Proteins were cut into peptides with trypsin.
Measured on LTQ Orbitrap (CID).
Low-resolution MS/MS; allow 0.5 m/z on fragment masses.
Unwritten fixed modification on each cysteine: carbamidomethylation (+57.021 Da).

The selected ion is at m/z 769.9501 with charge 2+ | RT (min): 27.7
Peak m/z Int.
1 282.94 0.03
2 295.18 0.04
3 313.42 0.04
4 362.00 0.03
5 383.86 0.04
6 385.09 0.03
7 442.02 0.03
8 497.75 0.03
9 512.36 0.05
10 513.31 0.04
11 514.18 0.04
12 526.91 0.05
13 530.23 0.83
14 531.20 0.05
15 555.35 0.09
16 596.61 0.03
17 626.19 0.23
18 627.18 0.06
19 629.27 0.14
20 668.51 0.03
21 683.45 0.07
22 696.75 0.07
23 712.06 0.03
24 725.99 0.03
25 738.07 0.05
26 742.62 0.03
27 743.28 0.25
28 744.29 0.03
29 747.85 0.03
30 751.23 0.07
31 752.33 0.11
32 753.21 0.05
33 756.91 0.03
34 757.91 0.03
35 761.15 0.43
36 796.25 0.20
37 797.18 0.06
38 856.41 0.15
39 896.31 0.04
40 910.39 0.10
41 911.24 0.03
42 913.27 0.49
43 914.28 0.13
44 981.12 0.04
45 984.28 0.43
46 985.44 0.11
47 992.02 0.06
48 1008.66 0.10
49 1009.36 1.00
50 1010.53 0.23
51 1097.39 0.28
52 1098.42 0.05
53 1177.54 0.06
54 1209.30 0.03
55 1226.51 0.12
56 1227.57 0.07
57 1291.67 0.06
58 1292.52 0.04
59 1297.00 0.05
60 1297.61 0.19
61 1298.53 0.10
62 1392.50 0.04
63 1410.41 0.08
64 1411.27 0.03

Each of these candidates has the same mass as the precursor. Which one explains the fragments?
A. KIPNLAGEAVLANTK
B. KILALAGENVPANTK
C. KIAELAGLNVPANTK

C, that is, KIAELAGLNVPANTK.

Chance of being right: 0.99
Assignments: y3+ (362.00) | y5+ (530.23) | y6+ (629.27) | y7+ (743.28) | y8+ (856.41) | y9+ (913.27) | y10+ (984.28) | y11+ (1097.39) | y12+ (1226.51) | y13+ (1297.61) | b4+ (442.02) | b5+ (555.35) | b6+ (626.19) | b8+ (796.25) | b9+ (910.39) | b10+ (1009.36) | b12+ (1177.54) | b13+ (1291.67) | y9-NH3+ (896.31) | b3-H2O+ (295.18) | precursor-H2O++ (761.15) | y5+ isotope (531.20) | b6+ isotope (627.18) | y7+ isotope (744.29) | b8+ isotope (797.18) | b9+ isotope (911.24) | y9+ isotope (914.28) | y10+ isotope (985.44) | b10+ isotope (1010.53) | y11+ isotope (1098.42) | y12+ isotope (1227.57) | b13+ isotope (1292.52) | y13+ isotope (1298.53)